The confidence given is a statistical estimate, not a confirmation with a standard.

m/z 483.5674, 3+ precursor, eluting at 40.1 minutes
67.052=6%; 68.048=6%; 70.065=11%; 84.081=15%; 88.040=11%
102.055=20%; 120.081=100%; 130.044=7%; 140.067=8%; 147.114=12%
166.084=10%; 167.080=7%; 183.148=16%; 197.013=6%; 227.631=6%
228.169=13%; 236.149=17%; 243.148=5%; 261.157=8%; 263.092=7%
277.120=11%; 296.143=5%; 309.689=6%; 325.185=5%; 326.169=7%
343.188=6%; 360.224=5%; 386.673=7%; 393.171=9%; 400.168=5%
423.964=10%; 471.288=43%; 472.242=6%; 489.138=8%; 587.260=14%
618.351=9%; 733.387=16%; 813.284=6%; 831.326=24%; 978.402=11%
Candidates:
#1 KVDEDEDFPLNK (99%)
Formula: C63H97N15O24
Error: -1.9 ppm
Explained intensity: 69%
Precursor neutral mass: 1447.680 Da
Order not fixed by the main ion series: K1-V2, D3-E4, P9-L10
Ion assignments: 120.08 = imm. F | 471.29 = y4+ | 831.33 = b7+ | 102.06 = imm. E | 236.15 = y4++ | 733.39 = y6+ | 84.08 = imm. K-NH3 | 587.26 = b5+ | 228.17 = b2+ | 147.11 = y1+ | 978.40 = b8+ | 70.07 = imm. P | 88.04 = imm. D | 618.35 = y5+ | 261.16 = y2+ | 326.17 = b3-NH3+ | 472.24 = b4+ | 309.69 = y5++ | 325.19 = b3-H2O+

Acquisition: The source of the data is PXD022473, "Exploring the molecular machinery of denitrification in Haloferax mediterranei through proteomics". The sample derives from Haloferax mediterranei ATCC 33500. Sample conditions: strain: R-4 (ATCC 33500); material: membrane fraction (detergent micelles); genotype: wild type; treatment: anaerobic with 50 mM nitrate (denitrifying); time: 6 days anaerobic incubation; medium: 20% salt water with 0.5% yeast extract; extract: Triton X-100 solubilised membrane proteins; method: reversed-phase peptide LC, positive ESI QTOF, Auto MS/MS. Enzyme used for proteolysis: trypsin. Peptide fragmentation: CID.